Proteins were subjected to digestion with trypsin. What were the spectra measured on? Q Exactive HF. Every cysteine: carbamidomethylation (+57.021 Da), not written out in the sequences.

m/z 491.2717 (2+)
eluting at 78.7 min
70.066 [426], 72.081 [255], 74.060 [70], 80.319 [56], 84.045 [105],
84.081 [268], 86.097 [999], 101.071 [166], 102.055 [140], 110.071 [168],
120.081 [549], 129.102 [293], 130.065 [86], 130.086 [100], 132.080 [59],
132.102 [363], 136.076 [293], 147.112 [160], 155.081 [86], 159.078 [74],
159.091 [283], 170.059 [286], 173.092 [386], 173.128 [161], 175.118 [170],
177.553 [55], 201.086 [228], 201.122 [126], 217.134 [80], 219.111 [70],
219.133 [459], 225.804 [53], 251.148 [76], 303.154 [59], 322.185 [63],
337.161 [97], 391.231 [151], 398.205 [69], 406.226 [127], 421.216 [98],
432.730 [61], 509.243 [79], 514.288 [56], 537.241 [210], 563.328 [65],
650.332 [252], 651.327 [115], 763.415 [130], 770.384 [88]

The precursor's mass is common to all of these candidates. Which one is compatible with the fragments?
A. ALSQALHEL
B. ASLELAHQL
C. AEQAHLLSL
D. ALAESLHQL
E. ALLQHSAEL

Answer: C
Totals of matched b and y ions: 2 for A, 3 for B, 7 for C, 1 for D and 2 for E.

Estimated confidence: 99%
What each peak is: {"immonium L/I": 86.097, "y2+": 219.133, "a2+": 173.092, "y1+": 132.102, "b6+": 650.332, "b2+": 201.086, "b5+": 537.241, "immonium H": 110.071, "immonium Q": 101.071, "y7++": 391.231, "immonium E": 102.055, "b7+": 763.415, "y2-H2O+": 201.122, "immonium E-H2O": 84.045, "internal-QAH": 337.161, "a5+": 509.243, "internal-AHL": 322.185}